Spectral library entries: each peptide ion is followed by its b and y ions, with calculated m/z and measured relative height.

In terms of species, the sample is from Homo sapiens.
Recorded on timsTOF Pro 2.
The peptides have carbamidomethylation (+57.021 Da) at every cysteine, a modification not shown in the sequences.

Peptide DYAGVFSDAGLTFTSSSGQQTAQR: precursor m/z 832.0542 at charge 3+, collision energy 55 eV
279.098	114	b2
302.164	450	y5++
303.178	277	y2
350.135	648	b3
374.215	321	y3
407.156	772	b4
475.262	326	y4
506.225	247	b5
603.321	766	y5
731.379	391	y6
740.325	99	b7
788.401	356	y7
820.405	400	y16++
855.352	346	b8
875.433	406	y8
926.389	272	b9
962.465	450	y9
983.411	410	b10
1049.497	999	y10
1096.495	257	b11
1150.545	321	y11
1197.542	49	b12
1297.613	445	y12
1398.661	465	y13
1511.745	208	y14
1568.766	297	y15
1639.803	45	y16

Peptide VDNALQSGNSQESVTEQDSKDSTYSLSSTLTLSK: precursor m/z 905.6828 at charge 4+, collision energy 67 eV
215.103	241	b2
234.145	476	y2
329.146	753	b3
347.229	471	y3
400.183	999	b4
448.277	539	y4
513.267	476	b5
561.361	403	y5
641.325	450	b6
662.408	601	y6
728.357	335	b7
749.440	398	y7
785.379	680	b8
836.472	539	y8
899.422	241	b9
949.556	706	y9
980.989	52	y18++
986.454	220	b10
1036.589	476	y10
1059.483	476	b20++
1114.512	251	b11
1160.512	272	b22++
1199.652	288	y11
1243.555	167	b12
1300.699	330	y12
1330.587	105	b13
1387.731	272	y13
1502.758	413	y14
1610.771	131	y30++
1832.912	146	y17

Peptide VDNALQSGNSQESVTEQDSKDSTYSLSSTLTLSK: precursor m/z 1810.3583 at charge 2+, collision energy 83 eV
347.229	999	y3
448.277	470	y4
561.361	617	y5
641.325	225	b6
728.357	529	b7
749.440	920	y7
836.472	460	y8
899.422	411	b9
949.556	353	y9
1036.589	617	y10
1114.512	490	b11
1199.652	206	y11
1243.555	353	b12
1300.699	88	y12
1330.587	480	b13
1387.731	588	y13
1429.655	362	b14
1502.758	529	y14
1659.746	450	b16
1717.885	480	y16
1832.912	480	y17
1902.831	127	b18
1960.971	225	y18

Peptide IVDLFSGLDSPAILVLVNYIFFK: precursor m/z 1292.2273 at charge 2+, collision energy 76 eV
328.187	999	b3
554.334	437	y4
675.371	448	b6
732.393	624	b7
831.440	219	y6
930.508	656	y7
1142.661	479	y9
1255.745	125	y10
1536.919	291	y13

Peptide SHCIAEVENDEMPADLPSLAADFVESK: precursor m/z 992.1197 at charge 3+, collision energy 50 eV
225.098	107	b2
234.145	89	y2
285.129	64	b5++
363.187	90	y3
385.129	107	b3
398.198	56	y7++
399.184	53	b7++
462.256	45	y4
498.213	82	b4
520.727	85	b9++
569.250	114	b5
578.240	199	b10++
582.301	172	y11++
609.324	61	y5
638.843	97	y12++
642.762	150	b11++
698.293	170	b6
708.282	91	b12++
724.351	138	y6
756.808	52	b13++
780.401	440	y15++
792.327	64	b14++
795.388	135	y7
797.361	180	b7
845.921	115	y16++
849.840	62	b15++
866.425	267	y8
906.382	109	b16++
926.404	222	b8
954.909	53	b17++
979.509	125	y9
998.425	73	b18++
1040.447	95	b9
1066.542	208	y10
1090.485	55	b20++
1139.033	7	y21++
1155.474	66	b10
1163.594	999	y11
1183.517	44	b22++
1257.052	51	b23++
1276.678	102	y12
1284.516	324	b11
1391.705	118	y13
1415.557	475	b12
1462.742	57	y14
1512.609	24	b13
1559.795	280	y15
1583.646	53	b14
1690.836	37	y16
1698.673	42	b15
1811.757	102	b16
1819.878	19	y17

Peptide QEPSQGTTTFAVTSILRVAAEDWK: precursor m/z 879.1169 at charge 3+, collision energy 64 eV
258.108	609	b2
333.192	220	y2
442.193	899	b4
448.219	609	y3
648.299	669	y5
694.880	589	y12++
719.336	689	y6
818.404	450	y7
903.991	929	y16++
974.505	559	y8
1087.589	579	y9
1200.674	579	y10
1287.706	450	y11
1388.753	999	y12
1487.822	110	y13
1558.859	539	y14
1705.927	410	y15
1806.975	100	y16
1908.023	330	y17

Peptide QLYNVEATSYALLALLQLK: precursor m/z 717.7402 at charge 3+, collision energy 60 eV
242.150	599	b2
251.173	533	y4++
260.197	340	y2
388.255	703	y3
405.213	999	b3
501.340	629	y4
519.256	696	b4
614.424	747	y5
618.325	437	b5
685.461	807	y6
747.367	888	b6
798.545	496	y7
818.404	614	b7
911.629	429	y8
982.666	422	y9
1006.484	377	b9
1145.729	340	y10